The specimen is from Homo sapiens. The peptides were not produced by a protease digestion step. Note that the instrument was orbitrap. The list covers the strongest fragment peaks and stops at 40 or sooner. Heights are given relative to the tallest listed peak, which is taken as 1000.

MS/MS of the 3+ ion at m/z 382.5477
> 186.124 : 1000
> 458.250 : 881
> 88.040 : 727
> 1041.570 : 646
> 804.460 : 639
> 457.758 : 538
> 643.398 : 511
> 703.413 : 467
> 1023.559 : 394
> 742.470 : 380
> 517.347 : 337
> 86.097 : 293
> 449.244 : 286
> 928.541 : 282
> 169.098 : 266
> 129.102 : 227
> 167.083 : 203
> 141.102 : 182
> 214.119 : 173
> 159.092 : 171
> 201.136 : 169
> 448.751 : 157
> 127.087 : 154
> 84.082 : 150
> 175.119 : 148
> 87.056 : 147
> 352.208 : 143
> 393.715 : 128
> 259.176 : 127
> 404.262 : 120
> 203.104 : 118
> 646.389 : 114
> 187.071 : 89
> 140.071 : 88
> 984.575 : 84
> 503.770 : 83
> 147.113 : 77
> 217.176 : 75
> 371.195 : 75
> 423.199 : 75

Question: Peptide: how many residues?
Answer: 10 amino acid residues.

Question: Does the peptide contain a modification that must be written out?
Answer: No, there is none to report.

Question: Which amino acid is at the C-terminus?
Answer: Lysine, symbol K.

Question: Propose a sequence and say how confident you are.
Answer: NVQTGELRTK
Confidence in the match: 99%

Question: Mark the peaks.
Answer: {"y1": 147.113, "y3": 404.262, "y4": 517.347, "y4 2+": 259.176, "y5": 646.389, "y6": 703.413, "y6 2+": 352.208, "y7": 804.460, "b2": 214.119, "y1-H2O": 129.102, "y8-H2O 2+": 457.758, "y8-NH3 2+": 458.250, "a1": 87.056, "a2": 186.124, "internal GE": 187.071, "imm K-NH3": 84.082, "imm L/I": 86.097}